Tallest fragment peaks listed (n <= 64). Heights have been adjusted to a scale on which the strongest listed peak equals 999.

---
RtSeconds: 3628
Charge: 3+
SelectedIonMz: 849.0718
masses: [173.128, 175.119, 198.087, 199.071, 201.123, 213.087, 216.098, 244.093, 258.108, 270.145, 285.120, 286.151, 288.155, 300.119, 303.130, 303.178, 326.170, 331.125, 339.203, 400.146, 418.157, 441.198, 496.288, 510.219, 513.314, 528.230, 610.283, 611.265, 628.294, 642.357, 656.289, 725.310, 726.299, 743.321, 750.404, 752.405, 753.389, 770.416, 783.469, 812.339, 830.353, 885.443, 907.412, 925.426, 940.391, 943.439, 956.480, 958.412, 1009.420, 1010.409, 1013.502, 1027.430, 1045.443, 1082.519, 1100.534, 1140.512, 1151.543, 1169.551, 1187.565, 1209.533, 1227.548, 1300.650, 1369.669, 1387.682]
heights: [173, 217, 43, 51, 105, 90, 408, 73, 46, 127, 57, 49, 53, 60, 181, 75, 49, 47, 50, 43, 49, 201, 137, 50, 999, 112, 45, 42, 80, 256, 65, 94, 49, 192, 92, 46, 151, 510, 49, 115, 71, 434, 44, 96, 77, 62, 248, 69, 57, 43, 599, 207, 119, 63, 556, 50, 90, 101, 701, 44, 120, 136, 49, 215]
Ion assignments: {"175.119": "y1 +R", "303.178": "y2 +Q", "513.314": "y4 +PL", "642.357": "y5 +E", "770.416": "y6 +Q", "885.443": "y7 +D", "956.480": "y8 +A", "1013.502": "y9 +G", "1100.534": "y10 +S", "1187.565": "y11 +S", "1300.650": "y12 +L", "1387.682": "y13 +S", "216.098": "b2 +TN", "303.130": "b3 +S", "628.294": "b6 +PDL", "743.321": "b7 +D", "830.353": "b8 +S", "958.412": "b9 +Q", "1045.443": "b10 +S", "286.151": "y2-NH3", "496.288": "y4-NH3", "752.405": "y6-H2O", "753.389": "y6-NH3", "1082.519": "y10-H2O", "1169.551": "y11-H2O", "1369.669": "y13-H2O", "198.087": "b2-H2O", "199.071": "b2-NH3", "285.120": "b3-H2O", "610.283": "b6-H2O", "611.265": "b6-NH3", "725.310": "b7-H2O", "726.299": "b7-NH3", "812.339": "b8-H2O", "1027.430": "b10-H2O", "1140.512": "b11-H2O", "1227.548": "b12-H2O", "173.128": "internal SL-CO", "201.123": "internal SL", "213.087": "internal PD", "244.093": "internal DQ", "258.108": "internal QE", "270.145": "internal SLS-H2O", "288.155": "internal SLS", "300.119": "internal SPD", "326.170": "internal PDL", "331.125": "internal DSQ", "339.203": "internal PLQ", "418.157": "internal DSQS", "441.198": "internal PDLD", "528.230": "internal PDLDS", "656.289": "internal PDLDSQ"}
Ranked matches: {"TNSPDLDSQSLSLSSGADQEPLQR": "secure, 99%"}
Modifications: none | Theoretical neutral mass: 2544.1940 Da | Mass error: -0.2 ppm | Matched intensity: 92%

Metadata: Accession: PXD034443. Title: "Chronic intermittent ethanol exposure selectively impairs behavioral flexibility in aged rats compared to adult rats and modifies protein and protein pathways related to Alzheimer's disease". Source species: Rattus norvegicus. The sample: material: hippocampus; time: young adult (8 weeks old at start); tmt mix: ethanol gavage and water gavage rats; fraction: 24. Peptides were produced with trypsin as the protease. The peptides were measured on Q Exactive HF.